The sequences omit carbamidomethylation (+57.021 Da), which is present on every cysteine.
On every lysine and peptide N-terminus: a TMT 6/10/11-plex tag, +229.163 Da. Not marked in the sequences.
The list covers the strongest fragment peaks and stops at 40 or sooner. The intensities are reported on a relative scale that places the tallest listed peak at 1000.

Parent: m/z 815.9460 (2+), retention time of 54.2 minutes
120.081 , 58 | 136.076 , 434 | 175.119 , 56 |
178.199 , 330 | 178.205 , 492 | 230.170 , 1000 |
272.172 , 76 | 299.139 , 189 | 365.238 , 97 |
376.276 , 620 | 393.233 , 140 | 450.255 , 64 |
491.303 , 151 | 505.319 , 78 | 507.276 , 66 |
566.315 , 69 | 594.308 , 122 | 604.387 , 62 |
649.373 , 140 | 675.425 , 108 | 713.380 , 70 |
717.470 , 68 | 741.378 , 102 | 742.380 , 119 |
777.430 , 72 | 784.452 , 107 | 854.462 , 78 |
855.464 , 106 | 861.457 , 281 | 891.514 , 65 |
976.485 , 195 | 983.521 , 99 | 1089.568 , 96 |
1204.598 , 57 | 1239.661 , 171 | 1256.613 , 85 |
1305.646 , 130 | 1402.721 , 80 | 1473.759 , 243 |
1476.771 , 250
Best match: YGGSFLQGSEK (confident, 99%)
Modified residues: only the fixed ones
Elemental formula: C68[13C]8H117N15[15N]2O22
Precursor error: +0.4 ppm
Bonds covered: 9 of 10
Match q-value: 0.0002
Observed mass: 1629.877 Da
Annotation: 376.276 [y1]; 505.319 [y2]; 649.373 [y4]; 777.430 [y5]; 393.233 [b1]; 450.255 [b2]; 507.276 [b3]; 594.308 [b4]; 741.378 [b5]; 854.462 [b6]; 365.238 [a1]; 566.315 [a4]; 713.380 [a5]; 120.081 [Imm-F]; 136.076 [Imm-Y]; 230.170 [tag ion]

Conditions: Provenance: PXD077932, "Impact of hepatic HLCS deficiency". Sample origin: Mus musculus. Conditions of this sample: run type: fraction series; material: liver; genotype: Hlcs floxed; time: 24 h fasted; tmt mix: eGFP-injected control and iCre-injected Hlcs liver knockout; fraction: 7. The digest was prepared with trypsin. Spectra were acquired by HCD fragmentation; the instrument was Orbitrap Fusion Lumos.